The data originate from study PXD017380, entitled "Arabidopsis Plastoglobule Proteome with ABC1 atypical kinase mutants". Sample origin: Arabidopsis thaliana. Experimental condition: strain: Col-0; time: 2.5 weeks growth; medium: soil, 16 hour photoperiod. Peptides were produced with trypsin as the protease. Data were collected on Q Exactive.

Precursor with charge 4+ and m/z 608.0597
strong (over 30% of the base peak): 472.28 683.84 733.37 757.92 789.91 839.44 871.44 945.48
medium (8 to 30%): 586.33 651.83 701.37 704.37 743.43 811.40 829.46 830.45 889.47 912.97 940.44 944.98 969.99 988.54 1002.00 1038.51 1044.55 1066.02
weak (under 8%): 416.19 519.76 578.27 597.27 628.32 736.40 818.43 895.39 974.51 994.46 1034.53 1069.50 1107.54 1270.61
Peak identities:
472.28  y4
519.76  y10(2+)
651.83  y13-64(2+)
683.84  y13(2+)
701.37  y14-64(2+)
733.37  y14(2+)
789.91  y15(2+)
839.44  y16-64(2+)
871.44  y16(2+)
912.97  y17-64(2+)
944.98  y17(2+)
969.99  y18-64(2+)
974.51  y10-64
1002.00  y18(2+)
1038.51  y10
1066.02  y20(2+)
Peptide candidates: {"INAGANFYIVGRDPAGM[Oxidation]GHPVEK": "good, 90%"}
Modifications: oxidation on M17
Mass error: +5.7 ppm
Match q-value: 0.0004
Observed mass: 2428.210 Da
Order taken from the database: I1-A3, G4-A5, G11-D13, P14-H19, P20-K23